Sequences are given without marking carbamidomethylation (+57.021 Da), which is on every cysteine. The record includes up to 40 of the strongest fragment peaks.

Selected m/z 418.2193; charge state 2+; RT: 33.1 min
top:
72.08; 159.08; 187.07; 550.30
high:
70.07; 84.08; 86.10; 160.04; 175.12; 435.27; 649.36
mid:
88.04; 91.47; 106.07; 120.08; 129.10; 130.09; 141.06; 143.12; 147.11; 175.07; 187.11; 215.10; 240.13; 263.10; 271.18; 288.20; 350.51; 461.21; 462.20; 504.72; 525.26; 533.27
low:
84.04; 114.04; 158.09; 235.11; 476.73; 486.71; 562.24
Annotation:
* 72.08 = imm V
* 159.08 = a2
* 550.30 = y4
* 187.07 = b2
* 435.27 = y3
* 649.36 = y5
* 86.10 = imm L/I
* 175.12 = y1
* 88.04 = a1
* 120.08 = imm F
* 271.18 = y2-NH3
* 263.10 = DF internal
* 288.20 = y2
* 187.11 = VD-CO internal
* 215.10 = VD internal
* 533.27 = y4-NH3
* 158.09 = y1-NH3
* 235.11 = DF-CO internal
Hits:
1) DAVDFLR (99%)
PTMs: none
Theoretical neutral mass: 834.4236 Da
Explained intensity: 72%
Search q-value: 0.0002
Protein match: Epidermal growth factor receptor kinase substrate 8-like protein 2 (EPS8L2, Q9H6S3)
Organism: Homo sapiens
Precursor neutral mass: 834.424 Da
Order not fixed by the main ion series: D1-A2

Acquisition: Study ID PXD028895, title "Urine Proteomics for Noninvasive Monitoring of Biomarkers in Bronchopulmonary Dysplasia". Sample source (organism): Homo sapiens. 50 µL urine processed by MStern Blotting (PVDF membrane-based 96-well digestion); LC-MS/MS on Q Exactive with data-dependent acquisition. The sample: material: urine; time: within 72 hours of birth; extract: MStern Blotting tryptic digest. Digested with trypsin. Instrument and fragmentation method: Q Exactive, HCD.